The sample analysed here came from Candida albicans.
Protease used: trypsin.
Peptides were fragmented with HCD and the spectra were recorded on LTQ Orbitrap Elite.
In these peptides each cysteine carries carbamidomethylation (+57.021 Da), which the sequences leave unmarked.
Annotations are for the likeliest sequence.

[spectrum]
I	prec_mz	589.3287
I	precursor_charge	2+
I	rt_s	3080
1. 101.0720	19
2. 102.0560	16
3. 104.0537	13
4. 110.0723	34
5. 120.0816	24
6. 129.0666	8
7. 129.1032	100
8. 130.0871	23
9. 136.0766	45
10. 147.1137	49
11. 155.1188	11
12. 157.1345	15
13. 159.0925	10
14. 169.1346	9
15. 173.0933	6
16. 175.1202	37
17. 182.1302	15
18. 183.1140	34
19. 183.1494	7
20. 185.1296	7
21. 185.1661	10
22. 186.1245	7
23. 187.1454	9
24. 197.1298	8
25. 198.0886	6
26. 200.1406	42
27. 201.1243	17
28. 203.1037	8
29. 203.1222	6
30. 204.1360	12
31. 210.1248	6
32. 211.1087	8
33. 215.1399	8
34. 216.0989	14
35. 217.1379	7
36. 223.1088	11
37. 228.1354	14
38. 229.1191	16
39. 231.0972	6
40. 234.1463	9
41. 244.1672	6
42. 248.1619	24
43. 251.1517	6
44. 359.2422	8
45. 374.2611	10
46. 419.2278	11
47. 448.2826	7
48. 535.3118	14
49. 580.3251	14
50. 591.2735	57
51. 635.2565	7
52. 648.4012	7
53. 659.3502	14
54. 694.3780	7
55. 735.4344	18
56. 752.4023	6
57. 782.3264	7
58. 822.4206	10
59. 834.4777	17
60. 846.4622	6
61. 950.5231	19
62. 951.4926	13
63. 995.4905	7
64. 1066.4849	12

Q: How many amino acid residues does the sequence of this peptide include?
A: 11 amino acid residues.

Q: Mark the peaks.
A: 129.1032 is y1-H2O, 147.1137 is y1, 200.1406 is a2, 248.1619 is y2, 130.0871 is y1-NH3, 950.5231 is y9, 101.0720 is a1, 735.4344 is y7, 580.3251 is precursor-H2O^2, 228.1354 is b2, 535.3118 is y5, 211.1087 is b2-NH3, 648.4012 is y6, 448.2826 is y4, 846.4622 is y8-NH3, 210.1248 is b2-H2O

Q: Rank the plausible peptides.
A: QVSQSLSSLTK
Confidence in the match: almost certain, 99%

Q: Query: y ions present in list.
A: y1, y2, y4, y5, y6, y7 and y9.

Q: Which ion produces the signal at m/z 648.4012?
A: Ion: y6. m/z: 648.4012. Corresponds to the last 6 residues (LSSLTK), charge 1+.